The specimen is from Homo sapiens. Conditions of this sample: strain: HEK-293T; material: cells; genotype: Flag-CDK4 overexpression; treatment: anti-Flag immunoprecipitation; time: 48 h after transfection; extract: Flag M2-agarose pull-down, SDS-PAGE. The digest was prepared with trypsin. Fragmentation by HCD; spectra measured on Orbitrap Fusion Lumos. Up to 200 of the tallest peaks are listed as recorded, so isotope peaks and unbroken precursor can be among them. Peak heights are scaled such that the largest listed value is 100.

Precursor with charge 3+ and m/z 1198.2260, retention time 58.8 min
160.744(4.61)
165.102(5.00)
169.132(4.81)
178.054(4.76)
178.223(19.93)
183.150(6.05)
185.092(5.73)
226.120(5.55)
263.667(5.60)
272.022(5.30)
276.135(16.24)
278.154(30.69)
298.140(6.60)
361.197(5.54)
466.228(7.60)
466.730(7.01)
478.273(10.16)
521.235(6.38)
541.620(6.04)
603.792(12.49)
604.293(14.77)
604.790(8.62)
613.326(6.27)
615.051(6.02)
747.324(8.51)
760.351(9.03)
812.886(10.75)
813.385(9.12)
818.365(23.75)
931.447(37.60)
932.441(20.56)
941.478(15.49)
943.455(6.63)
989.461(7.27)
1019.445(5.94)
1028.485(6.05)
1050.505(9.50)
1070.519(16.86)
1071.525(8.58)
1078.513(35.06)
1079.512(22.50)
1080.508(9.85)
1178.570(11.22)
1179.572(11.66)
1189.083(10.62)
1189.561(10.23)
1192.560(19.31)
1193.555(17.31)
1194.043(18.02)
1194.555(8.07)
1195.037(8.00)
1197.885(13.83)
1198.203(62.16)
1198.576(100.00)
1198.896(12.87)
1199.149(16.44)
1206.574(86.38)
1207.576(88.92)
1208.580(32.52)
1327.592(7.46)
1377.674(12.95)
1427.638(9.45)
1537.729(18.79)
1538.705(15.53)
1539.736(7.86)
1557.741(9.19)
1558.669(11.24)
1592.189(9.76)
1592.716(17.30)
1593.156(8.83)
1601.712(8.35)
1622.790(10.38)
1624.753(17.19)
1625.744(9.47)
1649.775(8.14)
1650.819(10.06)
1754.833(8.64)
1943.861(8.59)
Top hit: [Acetyl]-FRC[Carbamidomethyl]PEALFQPSFLGM[Oxidation]ESC[Carbamidomethyl]GIHETTFNSIMK
Assignment confidence: very weak
Could also be: [Acetyl]-FRC[Carbamidomethyl]P[Oxidation]EALFQPSFLGMESC[Carbamidomethyl]GIHETTFNSIMK [very weak]; [Acetyl]-FRC[Carbamidomethyl]PEALFQP[Oxidation]SFLGMESC[Carbamidomethyl]GIHETTFNSIMK [very weak]
Peak assignments, taking the likeliest candidate: 278.15 [y2], 298.14 [PEA internal], 478.27 [y4], 604.29 [y10²⁺], 604.79 [y10²⁺ M+1], 760.35 [y13-H2O²⁺], 812.89 [y14²⁺], 813.39 [y14²⁺ M+1], 941.48 [y8], 1028.49 [b17²⁺], 1070.52 [y9], 1071.53 [y9 M+1], 1189.56 [y10-H2O], 1192.56 [parent-NH3³⁺], 1207.58 [y10], 1208.58 [y10 M+1], 1377.67 [y12], 1427.64 [b24²⁺], 1537.73 [y13], 1592.72 [b27-H2O²⁺], 1601.71 [b27²⁺], 1624.75 [y14], 1625.74 [y14 M+1]